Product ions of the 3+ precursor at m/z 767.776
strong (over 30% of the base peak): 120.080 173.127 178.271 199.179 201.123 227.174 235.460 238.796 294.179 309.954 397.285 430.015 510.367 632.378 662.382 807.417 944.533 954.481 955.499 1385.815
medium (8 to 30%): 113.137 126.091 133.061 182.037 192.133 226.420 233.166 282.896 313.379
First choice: LILGLLPLQSGEIFVEGIDFK 90%
Mods: none
Elemental formula: C110H177N23O30
Theoretical neutral mass: 2300.3032 Da
Backbone bonds with an ion: 6 of 20
Order taken from the database: L3-G4, L6-I13, V15-D19, F20-K21
Assignments: 294.18 is y2, 807.42 is y7, 954.48 is y8, 227.17 is b2, 397.29 is b4, 510.37 is b5, 199.18 is a2, 120.08 is imm. F

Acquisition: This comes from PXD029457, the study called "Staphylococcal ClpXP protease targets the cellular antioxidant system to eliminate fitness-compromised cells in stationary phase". organism=Staphylococcus aureus. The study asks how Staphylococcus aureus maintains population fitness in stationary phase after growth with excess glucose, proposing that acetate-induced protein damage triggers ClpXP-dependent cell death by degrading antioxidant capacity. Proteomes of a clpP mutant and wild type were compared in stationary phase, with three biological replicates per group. Proteins were digested with trypsin. For these measurements the instrument was Orbitrap Fusion Lumos.